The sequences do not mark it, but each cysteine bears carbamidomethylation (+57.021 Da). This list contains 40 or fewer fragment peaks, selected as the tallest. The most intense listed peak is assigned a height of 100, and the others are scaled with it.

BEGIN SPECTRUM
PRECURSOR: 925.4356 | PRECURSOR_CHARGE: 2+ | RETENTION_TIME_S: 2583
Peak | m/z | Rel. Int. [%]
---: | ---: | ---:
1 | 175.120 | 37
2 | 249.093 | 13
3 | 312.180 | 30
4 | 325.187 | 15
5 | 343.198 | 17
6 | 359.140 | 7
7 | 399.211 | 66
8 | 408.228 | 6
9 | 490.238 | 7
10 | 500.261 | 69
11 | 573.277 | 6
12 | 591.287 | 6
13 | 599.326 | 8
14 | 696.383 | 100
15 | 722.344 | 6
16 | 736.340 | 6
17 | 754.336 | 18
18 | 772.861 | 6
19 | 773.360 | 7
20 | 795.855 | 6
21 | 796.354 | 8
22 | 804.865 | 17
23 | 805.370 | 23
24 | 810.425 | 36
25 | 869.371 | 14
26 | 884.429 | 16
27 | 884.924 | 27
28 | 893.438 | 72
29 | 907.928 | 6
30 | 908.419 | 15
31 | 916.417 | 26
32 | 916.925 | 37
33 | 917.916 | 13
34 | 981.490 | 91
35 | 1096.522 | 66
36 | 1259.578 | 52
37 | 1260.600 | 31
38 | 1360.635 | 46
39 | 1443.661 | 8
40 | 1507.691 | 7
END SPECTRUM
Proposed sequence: AGLTM[Oxidation]TYDGNNPVTSHR
How sure: 99%
Mods: oxidation on M5; Molecular formula: C76H120N24O28S; Calculated mass: 1848.8425 Da; Mass error: +7.7 ppm; Explained intensity: 88%; Backbone bonds with an ion: 13 of 16
Fragment matches:
mz,ion
175.12,y_1
249.09,internal TM[Oxidation]
312.18,y_2
325.19,b_4-H2O
343.20,b_4
399.21,y_3
490.24,b_5
500.26,y_4
573.28,b_6-H2O
591.29,b_6
599.33,y_5
696.38,y_6
736.34,b_7-H2O
754.34,b_7
772.86,y_14-CH4SO^2
773.36,y_14-CH4SO^2+i
795.86,y_14-H2O^2
796.35,y_14-NH3^2
804.87,y_14^2
805.37,y_14^2+i
810.43,y_7
869.37,b_8
893.44,precursor-CH4SO^2
916.42,precursor-H2O^2
916.93,precursor-NH3^2
981.49,y_9
1096.52,y_10
1259.58,y_11
1360.64,y_12
1443.66,y_13-CH4SO
1507.69,y_13

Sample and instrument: Organism of origin: Homo sapiens. For these spectra the fragmentation method was HCD.